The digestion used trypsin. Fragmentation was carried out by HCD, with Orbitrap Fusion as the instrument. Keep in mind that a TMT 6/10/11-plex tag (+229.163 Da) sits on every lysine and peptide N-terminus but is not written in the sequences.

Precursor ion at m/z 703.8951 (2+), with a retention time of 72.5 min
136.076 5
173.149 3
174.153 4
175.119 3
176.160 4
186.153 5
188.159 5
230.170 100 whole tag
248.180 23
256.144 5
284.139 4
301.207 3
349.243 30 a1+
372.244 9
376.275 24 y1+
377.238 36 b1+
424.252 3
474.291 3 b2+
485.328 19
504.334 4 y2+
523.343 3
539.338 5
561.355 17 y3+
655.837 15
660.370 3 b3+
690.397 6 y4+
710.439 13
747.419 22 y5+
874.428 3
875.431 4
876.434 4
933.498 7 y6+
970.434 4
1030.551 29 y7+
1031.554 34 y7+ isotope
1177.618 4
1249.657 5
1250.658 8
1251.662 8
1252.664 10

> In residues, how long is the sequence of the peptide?
Length: 8 residues.

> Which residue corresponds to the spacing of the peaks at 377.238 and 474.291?
Subtraction gives 97.053, which matches the residue mass of proline (P) (97.053).

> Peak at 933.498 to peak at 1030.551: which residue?
The distance between the peaks is 97.053, which fits the residue mass of proline (P), 97.053.

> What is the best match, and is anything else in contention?
FPWGEGQK
Confidence in the match: high

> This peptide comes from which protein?
Levy, isoform A (levy, Q9W1N3), residues 85 to 92.